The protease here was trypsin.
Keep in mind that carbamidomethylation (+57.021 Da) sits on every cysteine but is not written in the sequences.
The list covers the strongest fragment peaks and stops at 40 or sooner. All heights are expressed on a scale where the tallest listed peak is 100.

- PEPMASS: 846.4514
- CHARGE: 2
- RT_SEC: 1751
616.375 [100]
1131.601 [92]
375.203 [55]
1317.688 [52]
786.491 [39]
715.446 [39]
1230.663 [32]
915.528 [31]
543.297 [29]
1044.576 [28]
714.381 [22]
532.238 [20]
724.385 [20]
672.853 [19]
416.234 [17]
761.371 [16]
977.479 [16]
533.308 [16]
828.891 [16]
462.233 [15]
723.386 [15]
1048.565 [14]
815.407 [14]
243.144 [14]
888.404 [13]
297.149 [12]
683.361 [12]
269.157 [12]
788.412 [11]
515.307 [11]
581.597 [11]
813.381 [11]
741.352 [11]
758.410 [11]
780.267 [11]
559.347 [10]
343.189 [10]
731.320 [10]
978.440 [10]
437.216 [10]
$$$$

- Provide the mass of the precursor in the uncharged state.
  1690.888 Da, which is the difference m/z − 1.00728 multiplied by 2.

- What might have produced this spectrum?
  FVQSVSEEAVGTGLIR
Match confidence: 0.99

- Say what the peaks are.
  559.347,y5
616.375,y6
715.446,y7
786.491,y8
915.528,y9
1044.576,y10
1131.601,y11
1230.663,y12
1317.688,y13
723.386,y14 2+
375.203,b3
462.233,b4
714.381,y14-H2O 2+
543.297,b5-H2O
888.404,b8-H2O

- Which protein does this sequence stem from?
  signal-recognition-particle GTPase (LOC104219555, A0A1U7VUD2, Nicotiana sylvestris), residues 126 to 141.

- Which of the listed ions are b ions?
  b3 and b4.

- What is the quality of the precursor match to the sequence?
  Calculated m/z 846.4518 implies an error of -0.4 ppm.